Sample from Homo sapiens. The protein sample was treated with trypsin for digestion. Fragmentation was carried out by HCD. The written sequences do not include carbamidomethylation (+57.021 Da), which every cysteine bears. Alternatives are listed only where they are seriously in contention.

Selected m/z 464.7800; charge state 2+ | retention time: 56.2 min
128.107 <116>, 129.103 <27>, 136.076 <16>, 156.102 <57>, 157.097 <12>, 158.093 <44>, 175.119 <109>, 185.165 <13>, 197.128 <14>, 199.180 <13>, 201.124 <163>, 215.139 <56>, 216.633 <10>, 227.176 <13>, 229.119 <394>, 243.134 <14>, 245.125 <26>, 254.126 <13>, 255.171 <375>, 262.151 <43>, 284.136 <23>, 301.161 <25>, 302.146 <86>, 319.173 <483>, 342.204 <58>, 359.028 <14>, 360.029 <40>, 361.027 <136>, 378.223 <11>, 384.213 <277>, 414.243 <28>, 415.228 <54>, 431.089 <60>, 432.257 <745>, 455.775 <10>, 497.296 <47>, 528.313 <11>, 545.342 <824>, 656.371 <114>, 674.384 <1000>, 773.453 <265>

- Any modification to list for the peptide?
  Yes. On the peptide: acetylation on the N-terminus.

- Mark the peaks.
  m/z 128.107: a1+
m/z 156.102: b1+
m/z 158.093: y1-NH3+
m/z 175.119: y1+
m/z 201.124: int(VE-CO)
m/z 215.139: int(EI-CO)
m/z 216.633: y4++
m/z 227.176: a2+
m/z 229.119: int(VE)
m/z 243.134: int(EI)
m/z 245.125: y2-NH3+
m/z 255.171: b2+
m/z 262.151: y2+
m/z 301.161: y3-H2O+
m/z 302.146: y3-NH3+
m/z 319.173: y3+
m/z 342.204: int(VEI)
m/z 378.223: y7-H2O++
m/z 384.213: b3+
m/z 414.243: y4-H2O+
m/z 415.228: y4-NH3+
m/z 432.257: y4+
m/z 455.775: precursor-H2O++
m/z 497.296: b4+
m/z 528.313: y5-NH3+
m/z 545.342: y5+
m/z 656.371: y6-H2O+
m/z 674.384: y6+
m/z 773.453: y7+

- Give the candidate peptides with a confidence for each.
  (ac)-LVEIIGSR (99%)

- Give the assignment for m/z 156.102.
  m/z 156.102 is assigned as b1+, that is, the first residue (L), charge 1+.

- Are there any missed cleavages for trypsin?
  There are none.